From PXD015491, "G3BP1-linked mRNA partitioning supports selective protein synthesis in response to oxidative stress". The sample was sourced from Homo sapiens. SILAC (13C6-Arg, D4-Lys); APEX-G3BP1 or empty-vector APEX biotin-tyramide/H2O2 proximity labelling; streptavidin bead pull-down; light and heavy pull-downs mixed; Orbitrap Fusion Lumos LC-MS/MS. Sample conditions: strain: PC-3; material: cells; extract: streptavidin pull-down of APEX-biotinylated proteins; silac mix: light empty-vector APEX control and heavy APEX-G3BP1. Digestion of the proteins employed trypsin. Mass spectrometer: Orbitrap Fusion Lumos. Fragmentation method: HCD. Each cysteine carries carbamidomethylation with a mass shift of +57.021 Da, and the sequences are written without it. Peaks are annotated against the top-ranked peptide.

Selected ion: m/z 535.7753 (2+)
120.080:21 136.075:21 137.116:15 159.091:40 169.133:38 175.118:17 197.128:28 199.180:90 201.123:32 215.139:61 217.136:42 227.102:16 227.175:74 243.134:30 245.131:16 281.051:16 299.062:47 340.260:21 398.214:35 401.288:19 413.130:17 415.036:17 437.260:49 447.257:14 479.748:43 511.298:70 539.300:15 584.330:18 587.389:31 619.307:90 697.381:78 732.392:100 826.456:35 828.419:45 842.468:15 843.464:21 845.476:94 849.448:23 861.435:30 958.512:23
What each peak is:
- 398.214: y3 +NEK(+8)
- 511.298: y4 +L
- 697.381: y5 +W
- 828.419: y6 +M
- 243.134: b2 +EL
- 137.116: y1-H2O
- 215.139: a2
- 159.091: W immonium
Peptide candidates:
* ELMWLNEK(+8) - firm
Calculated monoisotopic mass: 1069.5358 Da; Mass error: +0.3 ppm; Taxon: Homo sapiens; Observed mass: 1069.536 Da; Order not shown by the fragments: E1-L2, N6-K8